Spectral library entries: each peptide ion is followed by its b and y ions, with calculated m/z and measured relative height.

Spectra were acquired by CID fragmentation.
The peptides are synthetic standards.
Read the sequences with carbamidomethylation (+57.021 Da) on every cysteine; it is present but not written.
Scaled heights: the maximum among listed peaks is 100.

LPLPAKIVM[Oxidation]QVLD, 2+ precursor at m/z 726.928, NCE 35
211.144,1.9 b2
247.129,3.4 y2
324.228,14.3 b3
346.197,0.9 y3
367.252,0.1 b7 2+
416.786,0.2 b8 2+
421.281,0.5 b4
474.256,4.5 y4
481.273,0.3 y8 2+
492.318,6.1 b5
554.333,22.1 b10 2+
565.318,2.4 y10 2+
603.868,98.2 b11 2+
620.413,6.2 b6
621.291,6.5 y5
660.410,100.0 b12 2+
670.386,2.5 y12 2+
720.360,0.1 y6
733.497,2.9 b7
832.565,11.2 b8
833.444,3.8 y7
961.539,1.9 y8
979.601,9.1 b9
1032.576,1.2 y9
1107.659,6.1 b10
1129.629,23.1 y10
1206.728,14.1 b11
1242.713,2.9 y11
1319.812,0.1 b12
1339.765,0.1 y12

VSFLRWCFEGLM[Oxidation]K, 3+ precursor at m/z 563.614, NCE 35
187.108,5.9 b2
204.120,0.4 y3 2+
294.148,0.9 y2
297.152,0.3 y5 2+
302.184,2.6 b5 2+
334.176,1.4 b3
395.224,1.4 b6 2+
407.232,0.6 y3
447.260,1.5 b4
450.701,4.2 y7 2+
464.254,5.3 y4
475.239,6.3 b7 2+
543.741,6.3 y8 2+
548.773,6.0 b8 2+
593.296,3.9 y5
603.361,2.1 b5
613.295,3.2 b9 2+
621.792,9.7 y9 2+
641.805,0.8 b10 2+
678.334,17.6 y10 2+
698.348,0.5 b11 2+
740.365,5.4 y6
751.868,100.0 y11 2+
771.865,1.9 b12 2+
789.441,0.9 b6
795.384,40.5 y12 2+
900.395,2.6 y7
949.471,0.8 b7
1086.475,0.6 y8
1096.540,0.2 b8
1225.582,0.2 b9
1395.688,0.1 b11

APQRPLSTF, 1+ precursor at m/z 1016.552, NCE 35
297.156,1.7 b3
354.166,2.4 y3
453.257,93.9 b4
550.310,3.4 b5
564.303,41.7 y5
663.394,9.0 b6
720.404,100.0 y6
750.426,10.6 b7
848.462,32.0 y7
851.473,59.0 b8
945.515,8.5 y8

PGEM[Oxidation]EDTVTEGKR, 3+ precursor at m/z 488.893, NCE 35
152.111,0.1 y2 2+
155.081,1.3 b2
175.119,8.6 y1
180.621,1.5 y3 2+
245.143,1.3 y4 2+
284.124,3.2 b3
295.666,20.7 y5 2+
303.214,2.3 y2
345.201,8.8 y6 2+
360.235,35.4 y3
395.725,19.9 y7 2+
431.159,5.5 b4
453.238,5.4 y8 2+
489.278,0.2 y4
517.759,3.5 y9 2+
560.202,5.7 b5
590.326,100.0 y5
591.277,35.2 y10 2+
645.780,0.8 b12 2+
655.798,6.3 y11 2+
675.229,28.9 b6
684.309,28.7 y12 2+
689.394,10.3 y6
776.277,23.3 b7
790.442,2.5 y7
875.345,9.2 b8
905.469,0.7 y8
976.393,1.1 b9
1034.511,0.4 y9
1105.435,0.3 b10
1162.457,0.1 b11
1181.547,0.1 y10

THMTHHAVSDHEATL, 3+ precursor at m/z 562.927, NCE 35
233.150,20.8 y2
239.114,32.5 b2
304.187,1.6 y3
343.161,1.4 y6 2+
370.154,18.6 b3
373.164,47.1 b6 2+
386.677,1.3 y7 2+
408.682,29.7 b7 2+
458.216,46.9 b8 2+
471.202,9.4 b4
608.261,40.1 b5
627.775,17.4 b11 2+
659.313,47.7 y12 2+
685.315,11.1 y6
692.297,21.9 b12 2+
724.833,70.8 y13 2+
727.815,100.0 b13 2+
772.347,15.1 y7
778.339,79.9 b14 2+
793.362,2.8 y14 2+
816.357,6.7 b7
871.416,16.2 y8
915.425,7.7 b8
942.453,5.7 y9
1117.484,8.2 b10

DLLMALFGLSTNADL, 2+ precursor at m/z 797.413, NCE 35
229.118,5.2 b2
247.129,4.7 y2
318.166,3.0 y3
342.202,13.2 b3
432.209,4.3 y4
473.243,14.5 b4
533.257,15.8 y5
544.280,40.0 b5
620.289,74.5 y6
657.364,72.6 b6
733.373,33.5 y7
790.394,1.3 y8
804.432,15.4 b7
861.454,12.4 b8
937.463,84.6 y9
974.538,100.0 b9
1050.547,37.2 y10
1061.570,21.7 b10
1121.584,31.9 y11
1162.618,2.1 b11
1252.624,9.2 y12
1276.661,9.5 b12
1347.698,47.9 b13
1365.708,7.5 y13
1462.725,17.3 b14
1478.792,3.6 y14

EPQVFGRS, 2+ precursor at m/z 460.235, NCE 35
227.103,0.3 b2
233.624,0.7 y4 2+
262.151,5.8 y2
283.158,0.1 y5 2+
319.172,100.0 y3
347.188,16.4 y6 2+
355.161,0.2 b3
395.714,0.6 y7 2+
454.230,0.5 b4
466.241,90.0 y4
565.309,14.7 y5
601.298,0.4 b5
658.320,0.1 b6
693.368,1.9 y6
814.421,0.3 b7

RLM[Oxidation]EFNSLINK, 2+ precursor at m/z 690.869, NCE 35
261.156,40.3 y2
270.192,2.4 b2
347.173,0.4 b5 2+
374.240,15.8 y3
404.195,0.9 b6 2+
417.228,3.2 b3
418.237,1.1 y7 2+
447.711,16.0 b7 2+
487.324,4.6 y4
504.253,4.8 b8 2+
546.270,12.7 b4
556.276,1.0 y9 2+
560.795,3.8 b9 2+
574.356,7.5 y5
612.818,0.5 y10 2+
617.816,6.3 b10 2+
693.339,0.5 b5
807.382,10.1 b6
835.467,10.2 y7
894.414,21.4 b7
964.510,2.1 y8
1007.498,61.8 b8
1111.545,0.6 y9
1120.582,100.0 b9
1224.629,1.0 y10
1234.625,21.2 b10

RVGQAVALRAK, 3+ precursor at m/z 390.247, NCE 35
147.113,2.4 y1
157.103,1.3 b3 2+
218.150,0.9 y2
221.132,4.0 b4 2+
244.171,2.3 y4 2+
256.651,12.0 b5 2+
279.690,20.9 y5 2+
306.185,5.3 b6 2+
313.198,3.4 b3
329.224,17.6 y6 2+
341.703,6.3 b7 2+
364.742,6.8 y7 2+
374.251,8.9 y3
398.245,0.7 b8 2+
441.257,28.5 b4
457.283,2.9 y9 2+
476.296,8.5 b9 2+
487.335,27.5 y4
506.817,1.3 y10 2+
512.294,100.0 b5
558.372,91.4 y5
611.362,11.7 b6
657.441,9.1 y6
682.399,2.6 b7
728.478,1.6 y7
795.484,0.1 b8
913.558,0.1 y9

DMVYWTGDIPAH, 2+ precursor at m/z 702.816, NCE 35
227.114,4.0 y2
247.075,20.7 b2
305.153,1.1 y6 2+
324.167,84.1 y3
346.143,32.3 b3
437.251,17.7 y4
448.717,2.6 y8 2+
509.206,26.7 b4
530.248,9.4 y9 2+
552.278,23.0 y5
579.783,29.5 y10 2+
609.299,61.4 y6
645.303,27.5 y11 2+
695.286,8.4 b5
710.347,34.7 y7
796.333,35.8 b6
853.355,9.4 b7
896.426,74.6 y8
968.382,18.1 b8
1059.489,74.9 y9
1081.466,100.0 b9
1158.558,7.5 y10
1178.519,1.5 b10
1249.556,13.5 b11
1289.598,0.3 y11

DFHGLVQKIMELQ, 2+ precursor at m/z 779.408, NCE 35
260.160,7.2 y2
263.103,0.3 b2
335.171,0.1 b6 2+
381.215,0.4 y6 2+
389.203,1.8 y3
399.201,0.3 b7 2+
400.162,5.5 b3
445.244,0.3 y7 2+
457.183,4.2 b4
463.248,0.7 b8 2+
520.244,9.5 y4
551.320,0.6 y9 2+
570.267,18.2 b5
585.310,3.7 b10 2+
633.328,6.5 y5
648.361,26.9 y11 2+
649.832,26.8 b11 2+
669.336,27.2 b6
706.374,100.0 b12 2+
721.895,33.4 y12 2+
761.423,28.5 y6
797.394,19.3 b7
889.481,12.2 y7
925.489,7.4 b8
988.550,17.2 y8
1038.573,11.1 b9
1101.634,4.2 y9
1158.655,15.2 y10
1169.614,15.9 b10
1295.714,0.3 y11
1298.656,17.8 b11
1411.740,10.6 b12

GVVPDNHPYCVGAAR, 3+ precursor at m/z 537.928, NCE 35
157.097,0.7 b2
159.100,0.1 y3 2+
175.119,0.1 y1
237.145,0.1 y5 2+
246.156,0.1 y2
256.166,10.1 b3
317.160,0.2 y6 2+
317.193,0.2 y3
353.218,0.2 b4
374.215,0.6 y4
398.692,0.1 y7 2+
447.219,0.7 y8 2+
468.245,0.2 b5
473.283,0.5 y5
490.235,0.1 b9 2+
515.748,0.4 y9 2+
570.251,0.4 b10 2+
572.769,1.5 y10 2+
582.288,0.4 b6
619.785,0.4 b11 2+
630.283,0.6 y11 2+
633.314,0.2 y6
648.296,0.3 b12 2+
678.809,100.0 y12 2+
683.814,0.2 b13 2+
719.333,0.3 b14 2+
719.347,0.3 b7
728.344,12.1 y13 2+
796.377,0.1 y7
816.400,0.1 b8
893.430,0.2 y8
1030.489,0.1 y9
1139.494,0.1 b10